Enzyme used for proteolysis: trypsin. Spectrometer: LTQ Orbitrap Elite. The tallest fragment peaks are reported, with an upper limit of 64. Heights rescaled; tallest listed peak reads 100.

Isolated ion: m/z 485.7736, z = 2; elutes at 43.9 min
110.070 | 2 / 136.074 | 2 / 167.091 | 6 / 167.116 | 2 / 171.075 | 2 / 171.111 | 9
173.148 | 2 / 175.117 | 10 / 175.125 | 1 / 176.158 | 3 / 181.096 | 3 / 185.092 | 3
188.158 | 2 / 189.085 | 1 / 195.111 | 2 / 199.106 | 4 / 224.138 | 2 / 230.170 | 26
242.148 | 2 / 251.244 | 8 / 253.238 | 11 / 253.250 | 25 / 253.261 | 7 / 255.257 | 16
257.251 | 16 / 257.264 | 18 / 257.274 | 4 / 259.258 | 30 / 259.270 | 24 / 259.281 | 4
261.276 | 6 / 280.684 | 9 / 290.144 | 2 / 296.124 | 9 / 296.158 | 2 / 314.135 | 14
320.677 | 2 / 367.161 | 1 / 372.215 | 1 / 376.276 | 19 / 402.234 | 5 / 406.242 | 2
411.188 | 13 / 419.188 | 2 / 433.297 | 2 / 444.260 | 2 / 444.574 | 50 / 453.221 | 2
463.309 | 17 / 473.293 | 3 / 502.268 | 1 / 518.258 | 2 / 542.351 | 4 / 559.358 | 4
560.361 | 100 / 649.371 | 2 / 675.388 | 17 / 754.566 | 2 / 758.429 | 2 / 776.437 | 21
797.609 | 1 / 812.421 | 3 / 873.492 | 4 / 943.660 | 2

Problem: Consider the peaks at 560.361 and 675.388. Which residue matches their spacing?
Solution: Gap 115.027: aspartate (D), residue mass 115.027.

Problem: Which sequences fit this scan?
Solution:
* PPTDPSK(tmt) (confidence 99%)

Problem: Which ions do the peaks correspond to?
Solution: a2 (167.12), b2 (195.11), intact tag (230.17), PTD-H2O internal (296.12), b3 (296.16), PTD internal (314.14), y1 (376.28), b4 (411.19), y2 (463.31), y3-H2O (542.35), y3 (560.36), y4 (675.39), y5-H2O (758.43), y5 (776.44), y6 (873.49)